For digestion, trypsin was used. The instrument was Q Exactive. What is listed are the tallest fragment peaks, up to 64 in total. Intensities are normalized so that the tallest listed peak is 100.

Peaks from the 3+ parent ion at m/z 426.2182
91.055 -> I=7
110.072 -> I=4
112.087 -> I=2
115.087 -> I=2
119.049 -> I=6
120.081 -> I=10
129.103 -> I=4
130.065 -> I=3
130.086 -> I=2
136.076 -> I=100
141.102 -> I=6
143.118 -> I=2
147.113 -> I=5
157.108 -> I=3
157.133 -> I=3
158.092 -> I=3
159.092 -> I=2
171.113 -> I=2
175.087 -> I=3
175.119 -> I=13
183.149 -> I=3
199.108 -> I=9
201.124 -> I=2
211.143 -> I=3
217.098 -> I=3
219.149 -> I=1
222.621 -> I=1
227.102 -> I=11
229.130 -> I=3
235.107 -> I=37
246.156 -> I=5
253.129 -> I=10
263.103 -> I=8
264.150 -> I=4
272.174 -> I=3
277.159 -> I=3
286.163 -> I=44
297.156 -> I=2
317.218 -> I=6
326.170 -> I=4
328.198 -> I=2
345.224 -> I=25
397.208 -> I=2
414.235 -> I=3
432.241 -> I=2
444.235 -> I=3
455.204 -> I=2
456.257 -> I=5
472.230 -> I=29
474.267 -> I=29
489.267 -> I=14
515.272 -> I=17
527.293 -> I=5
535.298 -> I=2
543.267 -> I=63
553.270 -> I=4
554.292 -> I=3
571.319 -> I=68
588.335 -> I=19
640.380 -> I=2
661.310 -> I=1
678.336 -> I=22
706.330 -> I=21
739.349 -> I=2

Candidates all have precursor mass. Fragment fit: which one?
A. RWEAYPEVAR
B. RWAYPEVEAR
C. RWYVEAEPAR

Selected: A, RWEAYPEVAR.

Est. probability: 99%
Annotation: 112.087 immonium R-NH3; 136.076 immonium Y; 143.118 internal VA-CO; 157.108 y1-H2O; 158.092 y1-NH3; 159.092 immonium W; 171.113 internal VA; 175.119 y1; 199.108 internal PE-CO; 227.102 internal PE; 229.130 y2-NH3; 235.107 internal AY; 246.156 y2; 277.159 y5-H2O(2+); 286.163 y5(2+); 326.170 internal PEV; 328.198 y3-NH3; 345.224 y3; 397.208 internal PEVA; 444.235 a3; 455.204 b3-NH3; 456.257 y4-H2O; 472.230 b3; 474.267 y4; 515.272 a4; 543.267 b4; 554.292 y5-NH3; 571.319 y5; 678.336 a5; 706.330 b5
Likely also present: DFVGDGIK (2+), giving 147.113 y1; 263.103 b2; 317.218 y3; 432.241 y4; 489.267 y5; 588.335 y6